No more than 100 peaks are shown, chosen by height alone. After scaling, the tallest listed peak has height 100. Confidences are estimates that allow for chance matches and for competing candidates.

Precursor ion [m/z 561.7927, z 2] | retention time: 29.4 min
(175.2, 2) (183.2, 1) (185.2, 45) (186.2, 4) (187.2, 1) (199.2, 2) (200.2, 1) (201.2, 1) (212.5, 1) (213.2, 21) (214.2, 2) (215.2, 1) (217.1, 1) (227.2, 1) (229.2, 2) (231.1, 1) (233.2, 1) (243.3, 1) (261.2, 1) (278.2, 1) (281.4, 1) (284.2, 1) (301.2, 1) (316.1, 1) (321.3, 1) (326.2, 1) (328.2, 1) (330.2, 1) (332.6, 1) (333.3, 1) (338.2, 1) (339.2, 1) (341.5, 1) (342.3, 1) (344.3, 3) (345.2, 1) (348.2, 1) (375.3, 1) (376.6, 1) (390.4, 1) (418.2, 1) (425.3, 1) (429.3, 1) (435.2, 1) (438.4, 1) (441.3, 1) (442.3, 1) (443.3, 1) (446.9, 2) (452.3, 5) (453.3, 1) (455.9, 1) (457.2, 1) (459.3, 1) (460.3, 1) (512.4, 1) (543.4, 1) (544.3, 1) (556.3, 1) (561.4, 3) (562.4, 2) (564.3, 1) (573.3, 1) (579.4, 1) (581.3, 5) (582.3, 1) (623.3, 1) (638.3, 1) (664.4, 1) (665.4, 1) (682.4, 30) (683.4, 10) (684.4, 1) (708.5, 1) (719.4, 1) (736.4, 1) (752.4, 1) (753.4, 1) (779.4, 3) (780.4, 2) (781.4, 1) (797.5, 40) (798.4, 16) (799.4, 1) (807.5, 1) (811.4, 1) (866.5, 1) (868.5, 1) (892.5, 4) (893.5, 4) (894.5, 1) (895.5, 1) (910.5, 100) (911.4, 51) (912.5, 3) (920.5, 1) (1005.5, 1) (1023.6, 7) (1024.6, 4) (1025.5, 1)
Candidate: VILDTENYR
Posterior probability: 99%
Lower-ranked matches: none
Theoretical neutral mass: 1121.5717 Da
Precursor mass error: -0.7 ppm
Intensity explained: 83%
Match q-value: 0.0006
Neutral mass: 1121.571 Da
Annotation: y3 at 452.3, y4 at 581.3, y5 at 682.4, y6 at 797.5, y7 at 910.5, y8 at 1023.6, b2 at 213.2, y6-H2O at 779.4, y7-H2O at 892.5, y7-H2O 2+ at 446.9, a2 at 185.2, y3 iso1 at 453.3, y4 iso1 at 582.3, y5 iso1 at 683.4, y6 iso1 at 798.4, y7 iso1 at 911.4, y8 iso1 at 1024.6

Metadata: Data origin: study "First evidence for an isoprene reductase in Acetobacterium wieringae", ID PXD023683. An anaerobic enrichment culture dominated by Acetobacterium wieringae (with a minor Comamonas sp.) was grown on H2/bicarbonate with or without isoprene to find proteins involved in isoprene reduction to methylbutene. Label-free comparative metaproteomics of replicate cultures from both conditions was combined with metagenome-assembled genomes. The sample: organism: enrichment culture (Acetobacterium wieringae and Comamonas sp.); material: cells; medium: H2/bicarbonate minimal medium; treatment: isoprene; time: 10 days. Cleaved with trypsin. The fragmentation method was HCD, and the measurements were made on Orbitrap Fusion Lumos. Low-resolution MS/MS; allow 0.5 m/z on fragment masses.